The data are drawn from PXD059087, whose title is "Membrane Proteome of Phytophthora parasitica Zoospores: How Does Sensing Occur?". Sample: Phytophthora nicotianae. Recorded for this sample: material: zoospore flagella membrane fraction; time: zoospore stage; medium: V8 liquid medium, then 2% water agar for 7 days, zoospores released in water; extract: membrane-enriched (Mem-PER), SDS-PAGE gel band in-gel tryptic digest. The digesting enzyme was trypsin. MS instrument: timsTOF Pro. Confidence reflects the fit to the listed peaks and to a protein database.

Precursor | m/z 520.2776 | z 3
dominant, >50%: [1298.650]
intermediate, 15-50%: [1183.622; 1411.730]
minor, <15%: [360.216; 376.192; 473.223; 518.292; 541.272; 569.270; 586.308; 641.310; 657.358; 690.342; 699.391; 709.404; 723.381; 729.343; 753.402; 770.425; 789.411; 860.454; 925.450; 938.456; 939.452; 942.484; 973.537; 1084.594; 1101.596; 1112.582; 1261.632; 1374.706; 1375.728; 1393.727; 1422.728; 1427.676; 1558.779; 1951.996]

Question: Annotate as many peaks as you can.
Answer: y4 518.292; y6 +GD 690.342; y7 +V 789.411; y8 +A 860.454; y9 +I 973.537; y10 +Q 1101.596; y11 +C(cam) 1261.632; y12 +L 1374.706; y13 2+ +A 723.381; b5 586.308; b6 +I 699.391; b7 +A 770.425; b5-NH3 569.270; b7-NH3 753.402; ALC(cam)Q internal 473.223

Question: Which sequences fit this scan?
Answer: LALC(cam)QIAVGDDKQK
Probability: 90%
Likely interfering peptide: FIDAGIPVRDDNAR [z=3] - b3 376.192; y8 942.484; y10 1112.582; y11 1183.622; y12 1298.650; y13 1411.730